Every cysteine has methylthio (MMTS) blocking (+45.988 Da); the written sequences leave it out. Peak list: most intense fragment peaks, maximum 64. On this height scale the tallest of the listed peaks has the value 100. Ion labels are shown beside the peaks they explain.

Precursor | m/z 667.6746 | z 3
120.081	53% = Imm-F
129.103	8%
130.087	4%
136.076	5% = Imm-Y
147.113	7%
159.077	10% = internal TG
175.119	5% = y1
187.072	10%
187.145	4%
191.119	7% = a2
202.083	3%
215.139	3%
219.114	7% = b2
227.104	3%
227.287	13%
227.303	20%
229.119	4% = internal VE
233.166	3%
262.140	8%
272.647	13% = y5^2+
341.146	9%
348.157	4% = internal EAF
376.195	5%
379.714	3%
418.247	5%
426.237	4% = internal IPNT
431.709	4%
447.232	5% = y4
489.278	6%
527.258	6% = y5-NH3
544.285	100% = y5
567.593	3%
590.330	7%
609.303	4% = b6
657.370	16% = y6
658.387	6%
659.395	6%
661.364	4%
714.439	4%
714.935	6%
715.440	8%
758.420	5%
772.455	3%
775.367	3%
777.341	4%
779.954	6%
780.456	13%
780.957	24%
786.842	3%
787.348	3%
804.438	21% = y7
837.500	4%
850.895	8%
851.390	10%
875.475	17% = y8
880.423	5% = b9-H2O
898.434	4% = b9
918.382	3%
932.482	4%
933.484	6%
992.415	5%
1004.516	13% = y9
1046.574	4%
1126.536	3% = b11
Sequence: FAGGLYTTSVEAFIPNTGR, probability 0.99
Modifications: none; Neutral mass: 2000.002 Da; Residues the ladder does not order: F1-A2, G3-Y6, T7-S9, N16-G18

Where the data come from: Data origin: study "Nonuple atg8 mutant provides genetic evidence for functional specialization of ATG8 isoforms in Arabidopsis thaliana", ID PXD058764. The sample comes from Arabidopsis thaliana. Sample conditions: strain: Col-0; material: seedlings, 7-day-old; extract: streptavidin pull-down of biotinylated proteins, on-bead trypsin digest. Enzyme used for proteolysis: trypsin. MS instrument: Orbitrap Exploris 480 | fragmentation: HCD.